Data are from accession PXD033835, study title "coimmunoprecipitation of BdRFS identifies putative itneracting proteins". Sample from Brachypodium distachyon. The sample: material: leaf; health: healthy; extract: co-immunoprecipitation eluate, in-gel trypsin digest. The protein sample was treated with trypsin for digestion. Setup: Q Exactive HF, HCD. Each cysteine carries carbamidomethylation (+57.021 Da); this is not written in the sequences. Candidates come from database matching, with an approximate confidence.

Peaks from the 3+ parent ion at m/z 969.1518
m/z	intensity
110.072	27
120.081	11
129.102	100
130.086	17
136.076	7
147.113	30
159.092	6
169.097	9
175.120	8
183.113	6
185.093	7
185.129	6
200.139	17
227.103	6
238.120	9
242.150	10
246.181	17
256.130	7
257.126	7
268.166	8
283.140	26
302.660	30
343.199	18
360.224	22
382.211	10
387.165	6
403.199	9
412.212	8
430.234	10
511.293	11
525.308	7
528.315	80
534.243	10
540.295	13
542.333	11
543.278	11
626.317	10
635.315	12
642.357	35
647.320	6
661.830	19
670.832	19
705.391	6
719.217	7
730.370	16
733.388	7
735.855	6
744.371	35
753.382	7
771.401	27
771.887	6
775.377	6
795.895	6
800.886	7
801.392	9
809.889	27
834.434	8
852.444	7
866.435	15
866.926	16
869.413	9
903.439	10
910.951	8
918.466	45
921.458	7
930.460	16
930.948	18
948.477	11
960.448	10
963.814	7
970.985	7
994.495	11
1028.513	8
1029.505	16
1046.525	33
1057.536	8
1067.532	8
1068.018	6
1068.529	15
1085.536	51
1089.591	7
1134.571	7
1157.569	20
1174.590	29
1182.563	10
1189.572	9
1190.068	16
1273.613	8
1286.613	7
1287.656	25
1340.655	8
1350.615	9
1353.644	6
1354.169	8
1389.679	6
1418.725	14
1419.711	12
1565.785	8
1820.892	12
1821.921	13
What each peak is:
  147.113 y1
  246.181 y2
  360.224 y3
  528.315 y5
  642.357 y6
  771.401 y7
  918.466 y8
  1046.525 y9
  1174.590 y10
  1287.656 y11
  1418.725 y12
  1565.785 y13
  1820.892 y16
  910.951 y16^2
  1182.563 y20^2
  1353.644 y23^2
  200.139 b2
  542.333 b5
  705.391 b6
  834.434 b7
  948.477 b8
  1085.536 b9
  543.278 b9^2
  635.315 b11^2
  1340.655 b12
  670.832 b12^2
  744.371 b13^2
  809.889 b14^2
  866.435 b15^2
  930.460 b16^2
  994.495 b17^2
  1068.018 b18^2
  1189.572 b20^2
  1273.613 b22^2
  129.102 y1-H2O
  130.086 y1-NH3
  343.199 y3-NH3
  511.293 y5-NH3
  753.382 y7-H2O
  1028.513 y9-H2O
  1029.505 y9-NH3
  1157.569 y10-NH3
  970.985 y17-NH3^2
  183.113 b2-NH3
  412.212 b4-NH3
  525.308 b5-NH3
  1067.532 b9-H2O
  1068.529 b9-NH3
  626.317 b11-H2O^2
  661.830 b12-H2O^2
  735.855 b13-NH3^2
  800.886 b14-H2O^2
  921.458 b16-H2O^2
  1057.536 a9
  169.097 internal PA
  185.093 internal PS
  238.120 internal PSA-H2O
  242.150 internal QL
  256.130 internal PSA
  257.126 internal QQ
  283.140 internal NPA
  382.211 internal PANV
  403.199 internal PSAF
  647.320 internal PSAFML
  110.072 imm. H
  120.081 imm. F
  136.076 imm. Y
  801.392 b14-H2O^2 isotope
  1190.068 b20^2 isotope
Rank 1: KATQLYENHPSAFMLQQFENPANVK
Certainty: very high, 99%
PTMs: none
Theoretical neutral mass: 2904.4229 Da
Mass error: +3.7 ppm
Backbone bonds with an ion: 19 of 24
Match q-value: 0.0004
Taxon: Brachypodium distachyon
Neutral mass: 2904.434 Da
Residues whose order the peaks leave open: K1-A2, T3-L5, P10-S11, P21-A22